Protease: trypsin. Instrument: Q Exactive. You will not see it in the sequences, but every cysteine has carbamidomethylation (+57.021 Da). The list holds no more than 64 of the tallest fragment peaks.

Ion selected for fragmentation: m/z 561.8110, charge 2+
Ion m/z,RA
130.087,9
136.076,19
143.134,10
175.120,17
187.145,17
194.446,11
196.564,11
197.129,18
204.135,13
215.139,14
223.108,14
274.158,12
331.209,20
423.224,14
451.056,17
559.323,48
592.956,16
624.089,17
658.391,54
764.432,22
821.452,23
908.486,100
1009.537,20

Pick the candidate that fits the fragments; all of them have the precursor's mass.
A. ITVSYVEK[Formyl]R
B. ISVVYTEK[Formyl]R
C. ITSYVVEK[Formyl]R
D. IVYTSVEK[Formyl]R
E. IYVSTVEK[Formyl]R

Answer: C
Count the b and y ions that match: 6 for A, 3 for B, 8 for C, 4 for D and 4 for E.

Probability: 90%
Fragment annotation: [(175.120, "y1"), (331.209, "y2"), (559.323, "y4"), (658.391, "y5"), (821.452, "y6"), (908.486, "y7"), (1009.537, "y8"), (215.139, "b2"), (197.129, "b2-H2O"), (187.145, "a2"), (136.076, "imm. Y")]